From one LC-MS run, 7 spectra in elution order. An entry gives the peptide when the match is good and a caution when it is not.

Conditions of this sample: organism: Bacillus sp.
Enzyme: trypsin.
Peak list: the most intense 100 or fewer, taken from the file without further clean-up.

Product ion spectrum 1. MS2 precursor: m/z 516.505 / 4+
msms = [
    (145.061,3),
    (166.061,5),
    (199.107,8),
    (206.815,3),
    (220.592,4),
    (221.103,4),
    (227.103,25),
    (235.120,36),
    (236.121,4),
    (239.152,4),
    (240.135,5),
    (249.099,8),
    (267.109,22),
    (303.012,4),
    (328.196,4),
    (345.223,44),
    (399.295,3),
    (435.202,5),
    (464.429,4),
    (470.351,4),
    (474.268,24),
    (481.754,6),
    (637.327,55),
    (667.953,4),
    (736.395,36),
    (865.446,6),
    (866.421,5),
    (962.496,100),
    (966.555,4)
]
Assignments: y3 +LRG at 345.223, y4 +E at 474.268, y5 +Y at 637.327, y6 +V at 736.395, y7 +E at 865.446, y8 +P at 962.496, y8^2 at 481.754, b2 +GS at 145.061, y3-NH3 at 328.196, internal-PE-CO at 199.107, internal-PE at 227.103, internal-HP at 235.120, internal-EH-H2O at 249.099, internal-EH at 267.109, internal-PHEA at 435.202, internal-HP M+1 at 236.121
Best match: GSEHPHEAQKPEVYELRG (prob. 0.90)

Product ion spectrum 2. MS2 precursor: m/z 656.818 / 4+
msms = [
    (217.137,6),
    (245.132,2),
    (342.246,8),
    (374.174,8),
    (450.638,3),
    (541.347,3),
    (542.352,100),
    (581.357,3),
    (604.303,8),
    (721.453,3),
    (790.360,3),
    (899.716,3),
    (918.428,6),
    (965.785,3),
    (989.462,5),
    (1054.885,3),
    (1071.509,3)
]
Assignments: y6 at 604.303, y8 +DA at 790.360, y10 +GA at 918.428, y11 +A at 989.462, b2 +LM at 245.132, b3 +E at 374.174, a2 at 217.137
Best match: LMEIAQQQHAQQQTAGADASANNAK (prob. 0.90)

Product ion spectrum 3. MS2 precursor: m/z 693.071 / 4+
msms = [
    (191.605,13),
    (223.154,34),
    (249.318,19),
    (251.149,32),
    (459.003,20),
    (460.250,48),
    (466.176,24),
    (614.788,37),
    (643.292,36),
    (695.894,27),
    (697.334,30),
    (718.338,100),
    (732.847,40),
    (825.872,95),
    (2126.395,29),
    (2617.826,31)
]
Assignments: y4 at 460.250, y6 +EE at 718.338, b2 +HL at 251.149, b12^2 at 697.334, b13^2 +A at 732.847, b15^2 +AD at 825.872, b11-H2O^2 at 614.788, a2 at 223.154
Best match: HLAQHNSHGYTFAADVSSQEETSPR (prob. 0.90)

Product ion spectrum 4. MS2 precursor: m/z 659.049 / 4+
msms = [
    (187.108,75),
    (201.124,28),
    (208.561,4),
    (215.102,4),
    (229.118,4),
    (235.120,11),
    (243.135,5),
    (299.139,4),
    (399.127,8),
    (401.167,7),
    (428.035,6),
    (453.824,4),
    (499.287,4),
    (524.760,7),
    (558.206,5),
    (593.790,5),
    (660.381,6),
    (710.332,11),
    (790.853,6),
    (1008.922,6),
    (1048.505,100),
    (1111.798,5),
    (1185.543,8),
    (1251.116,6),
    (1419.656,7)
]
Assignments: y9 at 1048.505, y9^2 at 524.760, y10 +H at 1185.543, y12 +PH at 1419.656, y12^2 at 710.332, b2 +DV at 215.102, a2 at 187.108, internal-DL-CO at 201.124, internal-DL at 229.118, internal-YC[+57.0215]PH at 558.206
Best match: DVDLDGIYYC[+57.0215]PHHPQGSVEEFR (prob. 0.60)

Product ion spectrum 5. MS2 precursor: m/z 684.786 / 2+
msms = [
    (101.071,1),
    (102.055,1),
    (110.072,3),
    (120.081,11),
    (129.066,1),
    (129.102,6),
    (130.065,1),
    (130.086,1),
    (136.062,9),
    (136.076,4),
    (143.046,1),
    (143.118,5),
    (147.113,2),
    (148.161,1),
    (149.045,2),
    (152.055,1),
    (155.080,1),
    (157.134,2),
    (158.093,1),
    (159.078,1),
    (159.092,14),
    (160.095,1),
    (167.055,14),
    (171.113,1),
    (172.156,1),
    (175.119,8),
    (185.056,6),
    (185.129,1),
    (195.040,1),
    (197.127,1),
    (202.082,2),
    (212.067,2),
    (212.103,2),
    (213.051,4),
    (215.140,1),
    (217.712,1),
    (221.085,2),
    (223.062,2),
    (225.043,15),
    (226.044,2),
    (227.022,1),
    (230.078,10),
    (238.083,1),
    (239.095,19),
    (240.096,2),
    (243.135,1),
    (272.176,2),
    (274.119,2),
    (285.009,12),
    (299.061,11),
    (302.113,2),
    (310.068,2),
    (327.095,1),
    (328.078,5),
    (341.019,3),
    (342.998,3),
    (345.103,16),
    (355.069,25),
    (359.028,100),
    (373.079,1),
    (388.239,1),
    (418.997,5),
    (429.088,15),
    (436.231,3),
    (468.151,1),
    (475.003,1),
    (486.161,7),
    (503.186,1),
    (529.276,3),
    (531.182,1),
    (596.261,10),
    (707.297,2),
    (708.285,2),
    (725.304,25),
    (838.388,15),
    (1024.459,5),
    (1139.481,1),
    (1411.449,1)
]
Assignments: y1 +R at 175.119, y3 +FN at 436.231, y4 +C[+57.0215] at 596.261, y5 +E at 725.304, y6 +I at 838.388, y7 +W at 1024.459, y8 +D at 1139.481, b2 +DN at 230.078, b3 +D at 345.103, b4 +W at 531.182, y1-NH3 at 158.093, y5-H2O at 707.297, y5-NH3 at 708.285, b2-H2O at 212.067, b2-NH3 at 213.051, b3-H2O at 327.095, b3-NH3 at 328.078, a2 at 202.082, a4 at 503.186, immonium E at 102.055, immonium F at 120.081, immonium W at 159.092, immonium W M+1 at 160.095
Best match: DNDWIEC[+57.0215]FNR (prob. 0.99)

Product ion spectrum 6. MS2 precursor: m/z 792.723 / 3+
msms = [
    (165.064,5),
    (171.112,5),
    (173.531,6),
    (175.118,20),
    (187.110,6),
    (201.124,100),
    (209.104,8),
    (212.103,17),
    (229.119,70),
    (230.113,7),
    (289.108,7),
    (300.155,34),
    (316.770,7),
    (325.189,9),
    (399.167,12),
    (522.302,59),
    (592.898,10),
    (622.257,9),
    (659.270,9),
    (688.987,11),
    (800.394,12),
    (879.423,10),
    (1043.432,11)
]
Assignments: y1 +R at 175.118, y4 +YIA at 522.302, y6 +YD at 800.394, b2 +DI at 229.119, b3 +A at 300.155, a2 at 201.124, internal-AV at 171.112, internal-HA at 209.104
Best match: DIAVQYYHAAETTIYDYIAR (prob. 0.90)

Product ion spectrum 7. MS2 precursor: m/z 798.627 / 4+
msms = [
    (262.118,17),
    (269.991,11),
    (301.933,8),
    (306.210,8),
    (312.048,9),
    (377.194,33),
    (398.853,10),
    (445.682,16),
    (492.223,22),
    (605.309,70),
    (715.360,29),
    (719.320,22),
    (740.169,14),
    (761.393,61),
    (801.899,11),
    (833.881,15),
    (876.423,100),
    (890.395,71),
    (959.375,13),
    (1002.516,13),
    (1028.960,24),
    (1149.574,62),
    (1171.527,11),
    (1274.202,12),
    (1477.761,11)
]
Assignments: y3 +AMR at 377.194, y4 +D at 492.223, y5 +I at 605.309, y7 +GV at 761.393, y8 +D at 876.423, b11 at 1171.527, b13^2 +HE at 719.320, b16^2 +IDN at 890.395, internal-NF at 262.118
Best match: DGTINVDHGYVHEIDNFEFIDGVIDAMR (prob. 0.90)